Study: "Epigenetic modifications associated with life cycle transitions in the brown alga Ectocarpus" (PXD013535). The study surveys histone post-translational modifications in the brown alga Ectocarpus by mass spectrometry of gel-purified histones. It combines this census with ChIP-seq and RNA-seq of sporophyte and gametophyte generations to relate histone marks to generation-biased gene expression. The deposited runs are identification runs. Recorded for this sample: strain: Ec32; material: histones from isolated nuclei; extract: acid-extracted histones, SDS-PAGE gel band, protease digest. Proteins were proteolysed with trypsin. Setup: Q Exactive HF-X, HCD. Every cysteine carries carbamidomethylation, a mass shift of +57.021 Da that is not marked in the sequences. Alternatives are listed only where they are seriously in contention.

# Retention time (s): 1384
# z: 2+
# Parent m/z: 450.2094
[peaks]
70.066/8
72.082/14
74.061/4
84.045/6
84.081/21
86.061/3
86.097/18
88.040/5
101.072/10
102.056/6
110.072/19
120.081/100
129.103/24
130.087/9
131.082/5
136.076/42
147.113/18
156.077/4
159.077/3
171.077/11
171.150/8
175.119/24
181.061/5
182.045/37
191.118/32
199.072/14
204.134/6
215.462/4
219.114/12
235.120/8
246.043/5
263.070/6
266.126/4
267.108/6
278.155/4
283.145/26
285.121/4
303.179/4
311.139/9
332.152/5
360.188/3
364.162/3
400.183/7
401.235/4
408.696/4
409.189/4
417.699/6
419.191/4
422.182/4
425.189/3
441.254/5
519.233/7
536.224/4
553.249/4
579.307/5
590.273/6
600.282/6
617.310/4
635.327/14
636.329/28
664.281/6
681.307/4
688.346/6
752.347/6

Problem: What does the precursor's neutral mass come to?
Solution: M = (m/z − 1.00728) × 2 = 898.404 Da.

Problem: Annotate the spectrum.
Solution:
120.081 imm(F)
191.118 a2
129.103 y1-H2O
84.081 imm(K-NH3)
147.113 y1
219.114 b2
101.072 imm(Q)
130.087 y1-NH3
688.346 y6-CH4SO
664.281 y5-NH3
84.045 imm(Q-NH3)
752.347 y6
553.249 y4
536.224 y4-NH3
681.307 y5
617.310 y5-CH4SO
278.155 y2
425.189 y3

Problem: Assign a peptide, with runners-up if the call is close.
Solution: FAQQM(ox)MK [90%]; alternatively FAQQMM(ox)K [5%]

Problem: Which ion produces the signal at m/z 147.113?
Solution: The signal at m/z 147.113 is annotated y1: the last residue (K), charge 1+.

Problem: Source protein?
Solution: 60S ribosomal protein L31 (Esi_0141_0063, D8LF70), residues 42 to 48.